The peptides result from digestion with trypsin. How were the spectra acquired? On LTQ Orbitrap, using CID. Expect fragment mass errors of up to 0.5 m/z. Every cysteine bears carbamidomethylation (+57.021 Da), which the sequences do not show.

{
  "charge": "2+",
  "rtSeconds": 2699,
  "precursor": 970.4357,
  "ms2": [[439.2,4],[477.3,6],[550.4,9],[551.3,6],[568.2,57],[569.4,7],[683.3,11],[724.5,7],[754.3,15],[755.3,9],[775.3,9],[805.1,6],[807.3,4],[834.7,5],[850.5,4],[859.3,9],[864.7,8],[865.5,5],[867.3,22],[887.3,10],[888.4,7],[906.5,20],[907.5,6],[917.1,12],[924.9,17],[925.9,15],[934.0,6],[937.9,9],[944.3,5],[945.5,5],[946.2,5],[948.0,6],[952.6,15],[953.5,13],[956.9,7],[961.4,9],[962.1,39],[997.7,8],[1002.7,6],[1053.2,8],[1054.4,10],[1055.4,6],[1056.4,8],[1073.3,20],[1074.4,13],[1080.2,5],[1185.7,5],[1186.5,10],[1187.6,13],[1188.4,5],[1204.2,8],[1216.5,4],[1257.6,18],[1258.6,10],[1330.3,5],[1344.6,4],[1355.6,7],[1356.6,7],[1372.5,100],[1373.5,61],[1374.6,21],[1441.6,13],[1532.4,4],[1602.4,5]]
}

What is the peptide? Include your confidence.
1. PNLRENYGELADCCTK 99%

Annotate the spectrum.
m/z 568.2: y4
m/z 683.3: y5
m/z 754.3: y6
m/z 867.3: y7
m/z 1053.2: y9
m/z 1216.5: y10
m/z 1330.3: y11
m/z 864.7: y14 2+
m/z 724.5: b6
m/z 887.3: b7
m/z 944.3: b8
m/z 1073.3: b9
m/z 1186.5: b10
m/z 1257.6: b11
m/z 1372.5: b12
m/z 1441.6: y12-H2O
m/z 1056.4: b9-NH3
m/z 1355.6: b12-NH3
m/z 859.3: a7
m/z 1344.6: a12
m/z 961.4: prec-H2O 2+
m/z 569.4: y4 M+1
m/z 755.3: y6 M+1
m/z 1074.4: b9 M+1
m/z 1258.6: b11 M+1
m/z 1356.6: b12-NH3 M+1
m/z 1373.5: b12 M+1